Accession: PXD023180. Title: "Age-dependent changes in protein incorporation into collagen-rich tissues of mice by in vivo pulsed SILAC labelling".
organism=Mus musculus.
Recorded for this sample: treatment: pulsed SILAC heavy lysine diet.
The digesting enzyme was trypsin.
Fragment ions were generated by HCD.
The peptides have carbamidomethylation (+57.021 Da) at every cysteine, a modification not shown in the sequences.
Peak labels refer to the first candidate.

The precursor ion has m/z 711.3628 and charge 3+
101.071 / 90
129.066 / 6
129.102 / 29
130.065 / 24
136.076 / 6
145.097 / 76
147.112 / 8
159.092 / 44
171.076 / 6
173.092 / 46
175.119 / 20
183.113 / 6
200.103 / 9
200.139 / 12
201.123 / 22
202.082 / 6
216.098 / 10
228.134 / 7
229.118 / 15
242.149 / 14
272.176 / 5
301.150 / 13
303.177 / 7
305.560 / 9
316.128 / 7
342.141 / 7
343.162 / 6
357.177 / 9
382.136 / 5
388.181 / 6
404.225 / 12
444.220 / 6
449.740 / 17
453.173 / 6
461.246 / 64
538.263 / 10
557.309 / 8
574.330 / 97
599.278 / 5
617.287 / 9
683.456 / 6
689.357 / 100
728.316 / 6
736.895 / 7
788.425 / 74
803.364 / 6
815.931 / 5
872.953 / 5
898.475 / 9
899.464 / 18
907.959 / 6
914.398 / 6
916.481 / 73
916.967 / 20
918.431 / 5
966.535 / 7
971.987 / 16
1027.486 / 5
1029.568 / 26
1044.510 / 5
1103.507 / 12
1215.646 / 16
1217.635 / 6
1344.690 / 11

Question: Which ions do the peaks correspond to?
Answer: 175.12 = y1+, 303.18 = y2+, 404.23 = y3+, 461.25 = y4+, 574.33 = y5+, 689.36 = y6+, 788.43 = y7+, 916.48 = y8+, 1029.57 = y9+, 1215.65 = y10+, 1344.69 = y11+, 736.90 = y12++, 815.93 = y14++, 872.95 = y15++, 173.09 = b2+, 301.15 = b3+, 388.18 = b4+, 1103.51 = b10+, 444.22 = y4-NH3+, 557.31 = y5-NH3+, 898.48 = y8-H2O+, 899.46 = y8-NH3+, 449.74 = y8-H2O++, 907.96 = y16-NH3++, 971.99 = y17-NH3++, 145.10 = a2+, 200.10 = internal AQ, 200.14 = internal AK, 201.12 = internal DL-CO, 202.08 = internal SN, 216.10 = internal QS, 228.13 = internal QV, 229.12 = internal DL, 242.15 = internal LQ, 316.13 = internal EW, 343.16 = internal QVD, 101.07 = imm(Q), 159.09 = imm(W)

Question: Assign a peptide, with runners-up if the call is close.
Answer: TAQSNSAKEWLQVDLGTQR (confidence 99%)

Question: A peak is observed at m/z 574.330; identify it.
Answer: Ion y5+ is the peak at m/z 574.330: the last 5 residues (LGTQR), charge 1+.

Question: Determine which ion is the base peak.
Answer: Peak at m/z 689.357, assigned y6+: the last 6 residues (DLGTQR), charge 1+.

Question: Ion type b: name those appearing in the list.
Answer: b2, b3, b4 and b10.